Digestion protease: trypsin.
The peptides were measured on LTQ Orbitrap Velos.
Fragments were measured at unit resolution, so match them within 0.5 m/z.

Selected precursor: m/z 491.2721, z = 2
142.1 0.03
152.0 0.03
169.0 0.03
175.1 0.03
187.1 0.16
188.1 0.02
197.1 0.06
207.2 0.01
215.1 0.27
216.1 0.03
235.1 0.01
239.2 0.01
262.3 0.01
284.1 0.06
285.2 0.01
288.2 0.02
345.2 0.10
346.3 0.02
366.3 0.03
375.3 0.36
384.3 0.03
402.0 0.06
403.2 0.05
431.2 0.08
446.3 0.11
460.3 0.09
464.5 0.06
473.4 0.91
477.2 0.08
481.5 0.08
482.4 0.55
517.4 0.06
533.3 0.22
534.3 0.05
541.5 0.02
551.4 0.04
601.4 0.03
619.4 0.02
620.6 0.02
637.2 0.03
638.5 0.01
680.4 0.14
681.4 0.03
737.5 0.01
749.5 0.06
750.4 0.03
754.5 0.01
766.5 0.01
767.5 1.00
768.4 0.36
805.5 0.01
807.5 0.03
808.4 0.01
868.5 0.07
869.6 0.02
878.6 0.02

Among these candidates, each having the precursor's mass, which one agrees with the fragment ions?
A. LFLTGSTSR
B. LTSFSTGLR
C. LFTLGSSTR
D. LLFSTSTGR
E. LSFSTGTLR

The answer is B. Compare the matched b and y ions: 5 for A, 12 for B, 5 for C, 4 for D and 5 for E.

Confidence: almost certain, 99%
Peak annotations:
  175.1 y1+
  187.1 a2+
  197.1 b2-H2O+
  215.1 b2+
  284.1 b3-H2O+
  288.2 y2+
  345.2 y3+
  375.3 y7-H2O++
  384.3 y7++
  431.2 b4-H2O+
  446.3 y4+
  482.4 precursor-H2O++
  533.3 y5+
  534.3 y5+ M+1
  619.4 b6-H2O+
  637.2 b6+
  680.4 y6+
  681.4 y6+ M+1
  749.5 y7-H2O+
  767.5 y7+
  768.4 y7+ M+1
  807.5 b8+
  808.4 b8+ M+1
  868.5 y8+
  869.6 y8+ M+1